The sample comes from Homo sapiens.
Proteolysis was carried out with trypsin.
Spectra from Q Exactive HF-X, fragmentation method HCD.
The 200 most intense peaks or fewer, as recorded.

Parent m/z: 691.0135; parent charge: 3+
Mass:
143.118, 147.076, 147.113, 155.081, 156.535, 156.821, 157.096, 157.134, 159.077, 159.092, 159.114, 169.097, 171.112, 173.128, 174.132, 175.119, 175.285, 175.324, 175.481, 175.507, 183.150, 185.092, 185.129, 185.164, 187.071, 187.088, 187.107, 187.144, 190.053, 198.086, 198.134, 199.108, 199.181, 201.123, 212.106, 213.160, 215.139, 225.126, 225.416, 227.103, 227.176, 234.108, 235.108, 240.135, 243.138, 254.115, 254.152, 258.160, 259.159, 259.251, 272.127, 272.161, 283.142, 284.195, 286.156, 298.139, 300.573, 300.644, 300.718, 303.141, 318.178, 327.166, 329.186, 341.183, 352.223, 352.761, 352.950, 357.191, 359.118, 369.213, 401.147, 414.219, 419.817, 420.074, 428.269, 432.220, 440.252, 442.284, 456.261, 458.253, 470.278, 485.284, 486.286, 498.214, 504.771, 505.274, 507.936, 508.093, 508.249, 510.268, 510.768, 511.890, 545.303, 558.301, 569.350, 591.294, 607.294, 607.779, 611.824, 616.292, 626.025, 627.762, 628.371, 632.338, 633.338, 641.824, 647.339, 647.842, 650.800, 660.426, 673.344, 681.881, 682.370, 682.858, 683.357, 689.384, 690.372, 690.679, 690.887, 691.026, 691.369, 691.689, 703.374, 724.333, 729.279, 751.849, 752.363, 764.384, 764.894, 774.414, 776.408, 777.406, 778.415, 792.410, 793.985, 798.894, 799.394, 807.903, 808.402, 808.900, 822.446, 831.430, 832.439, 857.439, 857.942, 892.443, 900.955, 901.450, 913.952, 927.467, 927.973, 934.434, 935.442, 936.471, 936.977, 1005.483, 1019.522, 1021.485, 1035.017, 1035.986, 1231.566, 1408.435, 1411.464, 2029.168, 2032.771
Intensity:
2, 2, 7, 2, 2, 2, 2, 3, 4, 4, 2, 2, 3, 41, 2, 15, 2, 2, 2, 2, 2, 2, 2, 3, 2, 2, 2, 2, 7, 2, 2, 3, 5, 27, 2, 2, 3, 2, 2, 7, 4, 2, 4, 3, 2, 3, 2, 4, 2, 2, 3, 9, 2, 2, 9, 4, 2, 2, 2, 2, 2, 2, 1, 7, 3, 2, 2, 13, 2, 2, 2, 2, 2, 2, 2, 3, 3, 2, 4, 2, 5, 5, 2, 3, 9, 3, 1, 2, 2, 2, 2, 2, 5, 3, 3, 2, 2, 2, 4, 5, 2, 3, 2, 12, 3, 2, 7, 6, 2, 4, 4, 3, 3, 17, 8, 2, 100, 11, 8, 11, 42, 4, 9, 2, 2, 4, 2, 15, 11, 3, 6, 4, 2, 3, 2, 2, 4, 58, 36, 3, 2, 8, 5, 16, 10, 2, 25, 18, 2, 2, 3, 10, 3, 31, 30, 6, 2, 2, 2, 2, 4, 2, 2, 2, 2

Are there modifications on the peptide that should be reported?
No, none.

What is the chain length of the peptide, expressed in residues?
20 amino acid residues.

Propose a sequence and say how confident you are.
  VWAVLPSSPEACGAASLQER (confidence 99%)

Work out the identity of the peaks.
{"159.092": "imm(W)", "175.119": "y1", "254.115": "PSS-18 internal", "254.152": "ASL-18 internal", "258.160": "a2", "272.127": "PSS internal", "272.161": "ASL internal", "284.195": "AVL internal", "286.156": "b2", "298.139": "PEA internal", "357.191": "b3", "401.147": "PEAC internal", "432.220": "y3", "456.261": "b4", "470.278": "WAVL internal", "545.303": "y4", "569.350": "b5", "607.294": "y12-18(2+)", "607.779": "y12-17(2+)", "616.292": "y12(2+)", "632.338": "y5", "633.338": "y5 M+1", "650.800": "y13-18(2+)", "703.374": "y6", "751.849": "y15(2+)", "774.414": "y7", "799.394": "y16-18(2+)", "822.446": "b8-18", "831.430": "y8", "832.439": "y8 M+1", "934.434": "y9", "935.442": "y9 M+1", "1005.483": "y10", "1231.566": "y12"}

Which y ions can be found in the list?
y1, y3, y4, y5, y6, y7, y8, y9, y10, y12 and y15.

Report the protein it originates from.
Iron-sulfur cluster assembly factor IBA57, mitochondrial (IBA57, Q5T440), residues 159 to 178.